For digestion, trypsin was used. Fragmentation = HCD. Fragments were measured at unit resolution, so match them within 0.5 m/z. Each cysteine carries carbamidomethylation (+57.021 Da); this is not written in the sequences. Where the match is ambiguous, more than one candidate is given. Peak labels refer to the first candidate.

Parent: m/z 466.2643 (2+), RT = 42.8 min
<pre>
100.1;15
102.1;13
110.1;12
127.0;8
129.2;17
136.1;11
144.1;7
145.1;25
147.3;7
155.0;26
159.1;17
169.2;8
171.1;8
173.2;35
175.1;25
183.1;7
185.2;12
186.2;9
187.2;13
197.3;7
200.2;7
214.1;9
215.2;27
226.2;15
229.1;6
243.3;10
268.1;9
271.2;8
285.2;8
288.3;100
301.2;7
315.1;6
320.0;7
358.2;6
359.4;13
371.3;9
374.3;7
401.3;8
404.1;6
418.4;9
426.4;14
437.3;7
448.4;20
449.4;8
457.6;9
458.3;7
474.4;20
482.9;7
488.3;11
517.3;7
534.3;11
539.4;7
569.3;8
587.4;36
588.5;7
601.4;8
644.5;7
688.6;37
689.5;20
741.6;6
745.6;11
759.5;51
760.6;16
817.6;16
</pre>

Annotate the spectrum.
y1+ (175.1); y2+ (288.3); y4+ (474.4); y5+ (587.4); y6+ (688.6); y7+ (759.5); b2+ (173.2); b5+ (458.3); b7+ (644.5); y2-NH3+ (271.2); y5-H2O+ (569.3); y7-H2O+ (741.6); b2-H2O+ (155.0); b3-H2O+ (226.2); a2+ (145.1); p-H2O++ (457.6); y5+ M+1 (588.5); y6+ M+1 (689.5); y7+ M+1 (760.6)

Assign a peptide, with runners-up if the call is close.
ATATLADIR
Posterior probability: 99%
Other candidates: none